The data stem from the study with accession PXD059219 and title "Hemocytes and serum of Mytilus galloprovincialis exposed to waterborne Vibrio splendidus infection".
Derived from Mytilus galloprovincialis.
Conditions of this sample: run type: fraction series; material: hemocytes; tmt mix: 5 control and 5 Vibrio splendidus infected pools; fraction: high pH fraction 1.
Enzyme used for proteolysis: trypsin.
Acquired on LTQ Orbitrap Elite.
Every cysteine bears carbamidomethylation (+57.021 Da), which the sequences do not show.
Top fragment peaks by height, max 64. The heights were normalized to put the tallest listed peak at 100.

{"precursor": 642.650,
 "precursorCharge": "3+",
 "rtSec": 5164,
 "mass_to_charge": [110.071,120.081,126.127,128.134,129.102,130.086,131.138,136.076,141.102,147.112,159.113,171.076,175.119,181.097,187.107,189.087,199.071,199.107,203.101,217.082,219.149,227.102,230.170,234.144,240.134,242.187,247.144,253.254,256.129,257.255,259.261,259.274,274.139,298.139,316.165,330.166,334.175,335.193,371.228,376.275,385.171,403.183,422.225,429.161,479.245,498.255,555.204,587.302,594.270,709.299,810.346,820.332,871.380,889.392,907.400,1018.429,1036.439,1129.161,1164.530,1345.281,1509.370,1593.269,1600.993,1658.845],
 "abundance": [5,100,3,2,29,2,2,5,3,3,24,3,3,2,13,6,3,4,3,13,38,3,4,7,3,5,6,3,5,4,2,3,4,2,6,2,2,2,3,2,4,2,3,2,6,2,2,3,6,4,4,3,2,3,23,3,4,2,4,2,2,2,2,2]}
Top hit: FVSVSELKEPTDDGSTSK
How sure: very high
Explained intensity: 82% | Backbone bonds with an ion: 13 of 17 | Source protein: Rab GDP dissociation inhibitor (MGAL_10B006587, A0A8B6BG90) | Species: Mytilus galloprovincialis | Observed mass: 1924.928 Da
Fragment annotation: y1 147.112, y2 234.144, y3 335.193, y4 422.225, y5 479.245, y6 594.270, y7 709.299, y8 810.346, y9 907.400, y10 1036.439, y11 1164.530, b2 247.144, b3 334.175, y1-H2O 129.102, y1-NH3 130.086, y4-NH3++ 203.101, y9-H2O 889.392, y10-H2O 1018.429, b3-H2O 316.165, a2 219.149, internal VS-CO 159.113, internal ST-H2O 171.076, internal PT-H2O 181.097, internal VS 187.107, internal ST 189.087, internal SE-H2O 199.071, internal PT 199.107, internal SE 217.082, internal EP 227.102, internal LK 242.187, internal SVS-H2O 256.129, internal SVS 274.139, internal SEL 330.166, internal ELK 371.228, internal SVSE 403.183, internal PTDD 429.161, imm F 120.081